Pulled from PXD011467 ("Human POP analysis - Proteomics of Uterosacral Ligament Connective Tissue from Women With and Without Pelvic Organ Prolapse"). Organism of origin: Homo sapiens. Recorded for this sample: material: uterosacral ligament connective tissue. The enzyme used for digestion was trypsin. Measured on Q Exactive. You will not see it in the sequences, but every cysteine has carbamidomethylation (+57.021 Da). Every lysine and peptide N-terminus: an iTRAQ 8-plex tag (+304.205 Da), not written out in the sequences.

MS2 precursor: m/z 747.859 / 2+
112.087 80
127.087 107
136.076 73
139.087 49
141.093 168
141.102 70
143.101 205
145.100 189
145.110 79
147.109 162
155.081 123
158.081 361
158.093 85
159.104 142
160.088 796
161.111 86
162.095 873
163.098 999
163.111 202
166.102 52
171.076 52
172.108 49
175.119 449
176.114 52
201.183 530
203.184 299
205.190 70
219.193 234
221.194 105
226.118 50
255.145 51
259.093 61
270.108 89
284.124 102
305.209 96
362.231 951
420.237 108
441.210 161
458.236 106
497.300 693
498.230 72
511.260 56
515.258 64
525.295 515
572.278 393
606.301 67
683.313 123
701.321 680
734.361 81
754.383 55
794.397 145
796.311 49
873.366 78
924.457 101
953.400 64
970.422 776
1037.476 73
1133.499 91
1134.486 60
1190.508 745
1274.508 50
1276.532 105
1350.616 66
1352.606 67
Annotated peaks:
- 112.087: immonium R-17
- 127.087: int PG-28
- 136.076: immonium Y
- 155.081: int PG
- 158.093: y(1)-17
- 175.119: y(1)
- 270.108: int PGD
- 284.124: int PGE
- 362.231: b(1)
- 441.210: y(4)-17
- 458.236: y(4)
- 497.300: a(2)
- 498.230: y(5)-17
- 515.258: y(5)
- 525.295: b(2)
- 572.278: y(6)
- 683.313: y(7)-18
- 701.321: y(7)
- 794.397: b(5)
- 873.366: y(9)
- 953.400: y(10)-17
- 970.422: y(10)
- 1037.476: b(8)
- 1133.499: y(11)
Candidate: GYPGDEGGPGER
How sure: high
Lower-ranked matches: none
Modified residues: only the fixed ones; Monoisotopic mass: 1493.7053 Da; Share of listed intensity explained: 44%; Bond coverage: 8 of 11; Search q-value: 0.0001; Protein match: Collagen alpha-3(VI) chain (COL6A3, P12111); Stretches of unproven order: G4-D5, P9-E11